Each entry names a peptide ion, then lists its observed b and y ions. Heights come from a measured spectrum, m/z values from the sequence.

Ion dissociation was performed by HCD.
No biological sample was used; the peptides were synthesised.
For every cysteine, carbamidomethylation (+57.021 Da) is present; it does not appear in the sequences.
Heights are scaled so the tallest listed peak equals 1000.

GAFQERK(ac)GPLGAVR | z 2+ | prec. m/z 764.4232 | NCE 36
> 175.119[1000] y1
> 274.187[110] y2
> 276.134[510] b3
> 402.246[410] y4
> 498.309[370] y9 2+
> 592.315[90] b11 2+
> 612.383[340] y6
> 669.404[870] y7
> 689.337[160] b6
> 839.510[540] y8
> 916.464[400] b8
> 1126.600[150] b10
> 1183.622[110] b11
> 1254.659[300] b12

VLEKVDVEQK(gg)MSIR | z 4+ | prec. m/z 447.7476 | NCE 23
> 175.119[60] y1
> 213.160[160] b2
> 288.203[30] y2
> 374.710[50] y5 2+
> 375.235[350] y3
> 407.208[30] y9 3+
> 428.238[160] b10 3+
> 438.740[110] y6 2+
> 456.755[20] b8 2+
> 471.918[30] b11 3+
> 482.929[40] y11 3+
> 500.929[50] b12 3+
> 503.261[40] y7 2+
> 506.276[280] y4
> 520.785[30] b9 2+
> 525.943[640] y12 3+
> 552.795[100] y8 2+
> 563.638[1000] y13 3+
> 610.309[70] y9 2+
> 641.854[30] b10 2+
> 659.843[70] y10 2+
> 684.393[40] b6
> 723.890[90] y11 2+
> 748.413[90] y5
> 783.461[20] b7
> 788.412[40] y12 2+
> 876.472[30] y6
> 912.504[20] b8

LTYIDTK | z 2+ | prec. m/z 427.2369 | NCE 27
> 147.113[60] y1
> 215.139[280] b2
> 248.160[520] y2
> 320.171[30] y5 2+
> 363.187[280] y3
> 370.695[20] y6 2+
> 378.202[20] b3
> 476.271[240] y4
> 639.335[1000] y5
> 740.383[670] y6

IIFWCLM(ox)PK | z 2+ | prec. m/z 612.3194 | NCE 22
> 227.175[760] b2
> 244.166[180] y2
> 374.244[170] b3
> 391.201[90] y3
> 425.701[40] y6 2+
> 499.235[890] y7 2+
> 504.285[90] y4
> 555.777[70] y8 2+
> 560.323[30] b4
> 664.316[300] y5
> 720.354[30] b5
> 833.438[20] b6
> 850.395[370] y6
> 980.473[60] b7
> 997.463[1000] y7
> 1110.547[40] y8

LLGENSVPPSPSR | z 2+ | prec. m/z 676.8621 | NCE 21
> 227.175[40] b2
> 359.204[40] y3
> 413.239[30] b4
> 527.282[20] b5
> 543.289[30] y5
> 563.778[10] y11 2+
> 614.314[20] b6
> 620.320[20] y12 2+
> 640.341[1000] y6
> 713.383[290] b7
> 739.410[40] y7
> 826.442[30] y8
> 940.485[40] y9
> 994.520[20] b10
> 1126.549[60] y11

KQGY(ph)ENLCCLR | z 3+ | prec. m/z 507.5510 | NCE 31
> 175.119[170] y1
> 224.620[20] y3 2+
> 257.161[30] b2
> 288.203[140] y2
> 304.636[90] y4 2+
> 314.182[40] b3
> 361.178[60] y5 2+
> 400.652[10] b6 2+
> 448.234[720] y3
> 457.194[120] b7 2+
> 557.212[190] b4
> 608.264[1000] y4
> 686.255[130] b5
> 721.348[150] y5
> 800.297[470] b6
> 835.391[30] y6
> 913.382[100] b7